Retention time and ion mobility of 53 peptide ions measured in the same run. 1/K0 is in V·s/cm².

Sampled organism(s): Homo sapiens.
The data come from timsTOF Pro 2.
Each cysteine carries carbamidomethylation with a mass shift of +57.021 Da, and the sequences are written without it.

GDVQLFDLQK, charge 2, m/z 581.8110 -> 1/K0 0.919, RT 66.6 min
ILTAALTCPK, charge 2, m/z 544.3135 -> 1/K0 0.928, RT 54.4 min
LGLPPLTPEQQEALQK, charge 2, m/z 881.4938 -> 1/K0 1.166, RT 72.3 min
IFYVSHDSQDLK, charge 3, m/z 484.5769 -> 1/K0 0.837, RT 47.4 min
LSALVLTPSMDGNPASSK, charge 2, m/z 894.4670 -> 1/K0 1.122, RT 72.1 min
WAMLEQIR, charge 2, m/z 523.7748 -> 1/K0 0.859, RT 67.3 min
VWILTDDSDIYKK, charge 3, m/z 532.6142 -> 1/K0 0.816, RT 69.1 min
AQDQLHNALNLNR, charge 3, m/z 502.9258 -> 1/K0 0.787, RT 47.8 min
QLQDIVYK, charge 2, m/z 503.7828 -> 1/K0 0.883, RT 50.5 min
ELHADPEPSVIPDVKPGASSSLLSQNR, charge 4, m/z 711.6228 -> 1/K0 1.031, RT 68.5 min
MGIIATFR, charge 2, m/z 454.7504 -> 1/K0 0.823, RT 63.0 min
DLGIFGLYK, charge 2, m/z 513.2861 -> 1/K0 0.865, RT 85.4 min
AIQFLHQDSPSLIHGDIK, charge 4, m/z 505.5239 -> 1/K0 0.858, RT 63.5 min
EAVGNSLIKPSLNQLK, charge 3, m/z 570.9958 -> 1/K0 0.888, RT 61.0 min
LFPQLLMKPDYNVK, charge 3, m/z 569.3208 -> 1/K0 0.905, RT 75.9 min
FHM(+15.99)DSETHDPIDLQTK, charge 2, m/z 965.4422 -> 1/K0 1.146, RT 43.8 min
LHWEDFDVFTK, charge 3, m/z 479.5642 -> 1/K0 0.803, RT 80.3 min
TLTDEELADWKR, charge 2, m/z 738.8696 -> 1/K0 1.064, RT 57.2 min
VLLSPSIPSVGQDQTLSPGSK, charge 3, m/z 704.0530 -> 1/K0 0.918, RT 76.2 min
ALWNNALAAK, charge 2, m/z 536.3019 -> 1/K0 0.878, RT 60.1 min
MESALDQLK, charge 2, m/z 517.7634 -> 1/K0 0.878, RT 52.5 min
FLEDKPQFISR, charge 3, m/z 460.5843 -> 1/K0 0.855, RT 56.2 min
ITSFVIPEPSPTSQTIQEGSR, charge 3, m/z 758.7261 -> 1/K0 0.931, RT 74.6 min
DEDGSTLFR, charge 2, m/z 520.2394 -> 1/K0 0.865, RT 51.6 min
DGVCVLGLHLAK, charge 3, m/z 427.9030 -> 1/K0 0.787, RT 70.7 min
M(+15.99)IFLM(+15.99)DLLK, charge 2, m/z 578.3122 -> 1/K0 0.945, RT 84.4 min
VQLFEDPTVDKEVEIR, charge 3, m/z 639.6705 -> 1/K0 0.905, RT 70.8 min
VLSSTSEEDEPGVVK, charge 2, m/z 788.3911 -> 1/K0 1.050, RT 44.5 min
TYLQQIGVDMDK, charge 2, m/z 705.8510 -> 1/K0 1.022, RT 66.7 min
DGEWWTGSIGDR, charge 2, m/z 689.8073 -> 1/K0 0.958, RT 72.1 min
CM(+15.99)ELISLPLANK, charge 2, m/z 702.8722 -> 1/K0 1.000, RT 74.6 min
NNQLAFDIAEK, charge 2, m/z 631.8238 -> 1/K0 0.954, RT 60.6 min
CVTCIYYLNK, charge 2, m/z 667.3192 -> 1/K0 0.989, RT 59.0 min
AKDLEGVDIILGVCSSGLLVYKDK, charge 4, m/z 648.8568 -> 1/K0 0.921, RT 88.6 min
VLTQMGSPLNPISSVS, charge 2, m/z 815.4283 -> 1/K0 1.092, RT 83.3 min
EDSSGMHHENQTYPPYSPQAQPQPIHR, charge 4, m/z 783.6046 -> 1/K0 1.018, RT 43.8 min
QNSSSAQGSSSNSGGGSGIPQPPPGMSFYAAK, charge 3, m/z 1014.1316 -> 1/K0 1.078, RT 69.5 min
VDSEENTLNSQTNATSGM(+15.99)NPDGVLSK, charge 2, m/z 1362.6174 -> 1/K0 1.335, RT 55.6 min
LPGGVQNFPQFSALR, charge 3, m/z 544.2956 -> 1/K0 0.830, RT 79.8 min
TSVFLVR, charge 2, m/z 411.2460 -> 1/K0 0.778, RT 55.8 min
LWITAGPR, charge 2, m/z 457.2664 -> 1/K0 0.820, RT 58.3 min
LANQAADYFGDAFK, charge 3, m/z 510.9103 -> 1/K0 0.816, RT 72.3 min
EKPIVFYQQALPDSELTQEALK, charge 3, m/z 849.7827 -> 1/K0 0.973, RT 80.9 min
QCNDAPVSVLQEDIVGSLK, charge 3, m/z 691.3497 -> 1/K0 0.962, RT 89.8 min
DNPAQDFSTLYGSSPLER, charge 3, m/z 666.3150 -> 1/K0 0.933, RT 81.9 min
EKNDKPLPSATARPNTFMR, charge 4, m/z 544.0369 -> 1/K0 0.931, RT 41.0 min
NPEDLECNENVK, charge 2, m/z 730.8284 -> 1/K0 1.014, RT 37.6 min
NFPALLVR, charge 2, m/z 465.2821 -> 1/K0 0.844, RT 69.7 min
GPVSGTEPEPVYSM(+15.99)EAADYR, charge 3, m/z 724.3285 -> 1/K0 0.995, RT 57.3 min
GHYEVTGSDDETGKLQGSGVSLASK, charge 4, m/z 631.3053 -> 1/K0 0.933, RT 49.8 min
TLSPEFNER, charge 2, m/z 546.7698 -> 1/K0 0.893, RT 44.8 min
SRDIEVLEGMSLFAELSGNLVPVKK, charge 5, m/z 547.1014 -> 1/K0 0.860, RT 101.4 min
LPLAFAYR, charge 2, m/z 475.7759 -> 1/K0 0.851, RT 67.5 min